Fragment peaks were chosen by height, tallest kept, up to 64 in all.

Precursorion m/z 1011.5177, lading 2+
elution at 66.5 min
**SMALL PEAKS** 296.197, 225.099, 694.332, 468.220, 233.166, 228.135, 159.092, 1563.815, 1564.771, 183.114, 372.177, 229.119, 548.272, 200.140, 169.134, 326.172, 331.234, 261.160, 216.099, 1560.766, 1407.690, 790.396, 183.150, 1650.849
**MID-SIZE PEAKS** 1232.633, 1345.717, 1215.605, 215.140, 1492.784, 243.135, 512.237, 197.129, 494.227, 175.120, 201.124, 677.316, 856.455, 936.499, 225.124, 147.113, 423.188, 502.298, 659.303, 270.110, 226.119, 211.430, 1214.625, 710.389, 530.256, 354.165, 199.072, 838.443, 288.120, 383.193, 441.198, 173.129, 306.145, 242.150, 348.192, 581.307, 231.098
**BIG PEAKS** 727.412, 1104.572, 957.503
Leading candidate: EIESAFLQFTEPQGNALK (secure, 99%)
Bond coverage: 13 of 17
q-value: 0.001
Measured neutral mass: 2021.021 Da
Order not shown by the fragments: E1-I2, P12-Q13, G14-N15, A16-L17
Fragment ions: 147.113 is y1, 215.140 is a2, 225.124 is b2-H2O, 226.119 is int(PQ), 231.098 is int(TE), 233.166 is int(FL-CO), 242.150 is int(LQ), 243.135 is b2, 261.160 is int(FL), 270.110 is int(ESA-H2O), 288.120 is int(ESA), 306.145 is int(SAF), 331.234 is y3, 354.165 is b3-H2O, 372.177 is b3, 441.198 is b4-H2O, 468.220 is int(PQGNA), 502.298 is y5, 512.237 is b5-H2O, 581.307 is int(PQGNAL), 659.303 is b6-H2O, 677.316 is b6, 710.389 is y7-NH3, 727.412 is y7, 790.396 is b7, 838.443 is y8-H2O, 856.455 is y8, 957.503 is y9, 1104.572 is y10, 1214.625 is y11-H2O, 1215.605 is y11-NH3, 1232.633 is y11, 1345.717 is y12, 1492.784 is y13, 1563.815 is y14, 1650.849 is y15

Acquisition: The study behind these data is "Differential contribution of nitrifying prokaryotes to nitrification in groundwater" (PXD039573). Sample details: material: groundwater filter biomass (0.2 µm); setting: karstic carbonate rock aquifer groundwater; extract: phenol-chloroform protein extract, in-gel tryptic digest. Protein digestion was performed with trypsin. Measured on Q Exactive HF (HCD).